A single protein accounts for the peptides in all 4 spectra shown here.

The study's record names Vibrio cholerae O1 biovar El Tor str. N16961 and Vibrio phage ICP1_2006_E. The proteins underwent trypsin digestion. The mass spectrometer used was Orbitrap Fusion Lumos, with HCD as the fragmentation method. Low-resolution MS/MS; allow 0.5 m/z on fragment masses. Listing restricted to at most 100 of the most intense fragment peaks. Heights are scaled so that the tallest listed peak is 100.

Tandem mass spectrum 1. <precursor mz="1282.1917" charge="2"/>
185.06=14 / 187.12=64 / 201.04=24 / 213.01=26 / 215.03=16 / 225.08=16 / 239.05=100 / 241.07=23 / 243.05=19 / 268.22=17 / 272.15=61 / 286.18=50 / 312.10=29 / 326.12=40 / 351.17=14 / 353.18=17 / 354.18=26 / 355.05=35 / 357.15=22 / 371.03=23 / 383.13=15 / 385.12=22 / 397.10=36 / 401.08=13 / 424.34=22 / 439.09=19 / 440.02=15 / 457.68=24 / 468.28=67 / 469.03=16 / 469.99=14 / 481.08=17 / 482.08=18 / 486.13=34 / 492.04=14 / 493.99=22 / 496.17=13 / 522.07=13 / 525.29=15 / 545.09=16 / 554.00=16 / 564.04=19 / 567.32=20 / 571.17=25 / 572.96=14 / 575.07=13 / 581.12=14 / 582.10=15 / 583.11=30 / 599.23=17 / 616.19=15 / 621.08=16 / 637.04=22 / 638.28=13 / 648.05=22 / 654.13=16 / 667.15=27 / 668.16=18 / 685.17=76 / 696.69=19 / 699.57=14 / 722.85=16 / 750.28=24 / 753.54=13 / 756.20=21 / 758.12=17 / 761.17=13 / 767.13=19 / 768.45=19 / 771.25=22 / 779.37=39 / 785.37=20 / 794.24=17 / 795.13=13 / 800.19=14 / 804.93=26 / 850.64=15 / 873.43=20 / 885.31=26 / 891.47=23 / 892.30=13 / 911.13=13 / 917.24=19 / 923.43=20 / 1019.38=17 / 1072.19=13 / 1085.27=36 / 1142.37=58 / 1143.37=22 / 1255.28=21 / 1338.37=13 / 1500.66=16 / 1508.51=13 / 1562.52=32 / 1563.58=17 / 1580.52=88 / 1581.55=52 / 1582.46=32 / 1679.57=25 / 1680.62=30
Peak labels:
ion	m/z
y3	397.10
y6	685.17
y8	885.31
y10	1085.27
y11	1142.37
y15	1580.52
y16	1679.57
b2	215.03
b3	286.18
b5	486.13
b6	599.23
b8	785.37
y6-H2O	667.15
b5-H2O	468.28
a2	187.12
a6	571.17
b6-H2O or y5-NH3	581.12
b8-H2O or y7-NH3	767.13
y11 iso1	1143.37
y15 iso1	1581.55
y16 iso1	1680.62
Suggested sequence: TIAEAIGEVVPDLLGSLTVSSNSYK
How sure: 0.99
Close rivals: none found

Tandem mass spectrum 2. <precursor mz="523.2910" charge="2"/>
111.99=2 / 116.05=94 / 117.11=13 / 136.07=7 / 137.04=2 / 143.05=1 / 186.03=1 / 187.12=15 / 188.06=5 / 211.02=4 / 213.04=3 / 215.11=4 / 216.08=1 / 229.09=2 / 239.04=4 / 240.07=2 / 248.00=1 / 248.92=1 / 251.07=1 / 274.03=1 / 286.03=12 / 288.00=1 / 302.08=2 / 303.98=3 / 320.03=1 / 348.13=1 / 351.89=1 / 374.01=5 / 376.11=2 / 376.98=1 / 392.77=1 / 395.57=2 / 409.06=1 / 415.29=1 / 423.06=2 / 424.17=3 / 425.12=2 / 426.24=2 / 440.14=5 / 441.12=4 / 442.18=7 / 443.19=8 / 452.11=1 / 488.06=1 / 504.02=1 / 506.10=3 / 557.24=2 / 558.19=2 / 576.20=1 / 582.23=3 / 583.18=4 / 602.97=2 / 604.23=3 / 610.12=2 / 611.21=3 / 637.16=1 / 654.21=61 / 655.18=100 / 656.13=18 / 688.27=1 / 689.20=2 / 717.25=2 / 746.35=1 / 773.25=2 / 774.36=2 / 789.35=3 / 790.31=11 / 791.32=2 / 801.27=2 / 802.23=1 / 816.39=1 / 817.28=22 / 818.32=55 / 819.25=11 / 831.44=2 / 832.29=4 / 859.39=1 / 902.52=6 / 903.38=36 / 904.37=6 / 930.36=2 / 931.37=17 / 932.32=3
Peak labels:
ion	m/z
y1	116.05
y2	229.09
y5	604.23
b2	215.11
b3	286.03
b4	442.18
b6	654.21
b7	817.28
b8	930.36
y2-H2O	211.02
b4-H2O	424.17
a2	187.12
a7	789.35
Y immonium	136.07
Suggested sequence: TIARPDYIP
How sure: 0.99
Close rivals: none found

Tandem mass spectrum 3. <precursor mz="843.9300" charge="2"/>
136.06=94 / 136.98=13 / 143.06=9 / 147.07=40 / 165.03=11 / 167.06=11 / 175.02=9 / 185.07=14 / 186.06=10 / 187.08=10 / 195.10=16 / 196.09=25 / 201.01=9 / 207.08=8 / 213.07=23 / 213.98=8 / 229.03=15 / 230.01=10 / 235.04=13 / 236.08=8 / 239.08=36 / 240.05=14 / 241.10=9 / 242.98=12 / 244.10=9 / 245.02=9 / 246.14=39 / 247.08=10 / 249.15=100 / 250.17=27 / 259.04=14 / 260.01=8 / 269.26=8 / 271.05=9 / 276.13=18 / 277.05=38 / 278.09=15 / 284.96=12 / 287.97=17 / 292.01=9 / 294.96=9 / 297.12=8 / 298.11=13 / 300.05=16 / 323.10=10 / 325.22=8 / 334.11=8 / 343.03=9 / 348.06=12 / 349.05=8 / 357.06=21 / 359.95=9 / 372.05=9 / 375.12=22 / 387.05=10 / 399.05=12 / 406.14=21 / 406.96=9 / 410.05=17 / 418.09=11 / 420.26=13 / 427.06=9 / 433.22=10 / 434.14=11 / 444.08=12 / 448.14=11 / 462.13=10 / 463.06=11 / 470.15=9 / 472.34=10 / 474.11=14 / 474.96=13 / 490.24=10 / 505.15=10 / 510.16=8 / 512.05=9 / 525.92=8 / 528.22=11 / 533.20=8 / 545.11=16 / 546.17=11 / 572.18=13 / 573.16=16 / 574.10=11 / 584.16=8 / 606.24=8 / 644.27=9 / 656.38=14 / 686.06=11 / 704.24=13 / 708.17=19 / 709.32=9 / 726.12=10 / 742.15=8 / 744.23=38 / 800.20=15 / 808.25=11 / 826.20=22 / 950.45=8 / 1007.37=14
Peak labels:
ion	m/z
y1	147.07
y2	246.14
y3	375.12
y4	474.11
b2	277.05
b3	406.14
y2-NH3	229.03
y5-NH3	528.22
b2-H2O	259.04
a2	249.15
Suggested sequence: YIEM(+15.99)QGGALYAVEVK
How sure: 0.99
Close rivals: none found

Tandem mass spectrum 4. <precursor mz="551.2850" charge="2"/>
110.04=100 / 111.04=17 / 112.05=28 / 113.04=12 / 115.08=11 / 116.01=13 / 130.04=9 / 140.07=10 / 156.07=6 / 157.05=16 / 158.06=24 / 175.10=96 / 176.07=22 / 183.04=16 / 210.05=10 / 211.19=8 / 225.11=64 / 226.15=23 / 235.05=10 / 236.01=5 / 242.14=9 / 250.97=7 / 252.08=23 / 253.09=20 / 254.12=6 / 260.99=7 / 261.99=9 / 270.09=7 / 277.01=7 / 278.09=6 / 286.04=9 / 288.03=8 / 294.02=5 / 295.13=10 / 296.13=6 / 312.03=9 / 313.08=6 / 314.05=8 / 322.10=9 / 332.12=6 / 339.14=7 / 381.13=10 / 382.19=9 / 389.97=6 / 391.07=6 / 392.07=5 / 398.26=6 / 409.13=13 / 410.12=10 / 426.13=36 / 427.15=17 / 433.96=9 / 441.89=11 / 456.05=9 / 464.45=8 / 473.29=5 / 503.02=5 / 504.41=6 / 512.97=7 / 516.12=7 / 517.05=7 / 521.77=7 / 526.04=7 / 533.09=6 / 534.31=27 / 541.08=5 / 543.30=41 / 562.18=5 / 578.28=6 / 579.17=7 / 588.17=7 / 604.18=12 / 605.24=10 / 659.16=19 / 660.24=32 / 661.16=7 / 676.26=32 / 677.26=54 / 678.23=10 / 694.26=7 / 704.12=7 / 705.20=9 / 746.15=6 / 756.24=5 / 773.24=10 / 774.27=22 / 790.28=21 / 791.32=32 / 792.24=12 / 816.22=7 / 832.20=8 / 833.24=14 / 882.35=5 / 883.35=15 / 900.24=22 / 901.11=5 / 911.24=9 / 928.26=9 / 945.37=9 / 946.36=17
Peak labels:
ion	m/z
y1	175.10
y2	312.03
y3	426.13
y4	541.08
y5	704.12
y6	832.20
y7	945.37
b2	270.09
b3	398.26
b5	676.26
b6	790.28
y1-H2O	157.05
y1-NH3	158.06
y2-H2O	294.02
y2-NH3	295.13
y3-NH3	409.13
b2-H2O	252.08
b3-NH3	381.13
b5-NH3	659.16
b6-NH3	773.24
a2	242.14
H immonium	110.04
Suggested sequence: RIQYDNHR
How sure: 0.99
Close rivals: none found

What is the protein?
Uncharacterized protein ORF85 (ORF85, F1D1A7, Vibrio phage).

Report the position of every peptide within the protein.
TIAEAIGEVVPDLLGSLTVSSNSYK (17-41), RIQYDNHR (234-241), YIEMQGGALYAVEVK (285-299), TIARPDYIP (317-325).

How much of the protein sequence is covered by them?
In residues: 57 of 325, or 18%.